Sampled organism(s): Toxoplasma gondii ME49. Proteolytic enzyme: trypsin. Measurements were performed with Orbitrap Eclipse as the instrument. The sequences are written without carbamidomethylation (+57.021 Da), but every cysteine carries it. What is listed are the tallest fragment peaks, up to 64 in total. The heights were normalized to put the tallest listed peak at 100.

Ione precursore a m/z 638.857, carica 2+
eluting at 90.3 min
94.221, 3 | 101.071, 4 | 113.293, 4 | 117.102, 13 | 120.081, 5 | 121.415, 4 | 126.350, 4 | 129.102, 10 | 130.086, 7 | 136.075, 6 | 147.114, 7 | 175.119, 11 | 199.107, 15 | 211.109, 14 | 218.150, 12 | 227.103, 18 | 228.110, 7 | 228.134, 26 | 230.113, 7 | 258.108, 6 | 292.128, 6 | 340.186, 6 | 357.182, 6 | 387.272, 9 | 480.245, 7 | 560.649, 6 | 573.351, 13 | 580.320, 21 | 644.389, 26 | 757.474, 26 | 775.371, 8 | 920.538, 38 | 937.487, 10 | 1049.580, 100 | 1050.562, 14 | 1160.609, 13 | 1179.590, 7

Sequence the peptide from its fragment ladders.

Taking the precursor at m/z 638.857 with its charge of 2+, we get a neutral mass of 1275.699 Da.

The y series is read from the C-terminus and starts from water plus a proton (19.018):
y1 175.119: +156.101 = R
y3 387.272: +212.153 = a gap, perhaps L/I + V
y4 573.351: +186.079 = W
y5 644.389: +71.038 = A
y6 757.474: +113.085 = L/I
y7 920.538: +163.064 = Y
y8 1049.580: +129.042 = E
Remainder from the last y ion to MH+: 227.13 = a gap, perhaps A + R, or L/I + N, or Q + V

Reading, N- to C-terminus: <gap 227.13>EYLAW<gap 212.153>R (unresolved stretches are given as masses). L is written for L/I.

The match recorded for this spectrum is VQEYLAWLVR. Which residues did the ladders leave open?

Gap 227.13 -> VQ (227.127)
Gap 212.153 -> LV (212.152)
Whole peptide: calculated 1275.698 Da, measured 1275.699.

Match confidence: very strong
Peak annotations: {"y1": 175.119, "y3": 387.272, "y4": 573.351, "y5": 644.389, "y6": 757.474, "y7": 920.538, "y8": 1049.580, "b2": 228.134, "y9-NH3": 1160.609, "y9-H2O^2+": 580.320, "b2-NH3": 211.109, "int. QE-CO": 230.113, "int. QE": 258.108, "imm. Q": 101.071, "imm. Y": 136.075}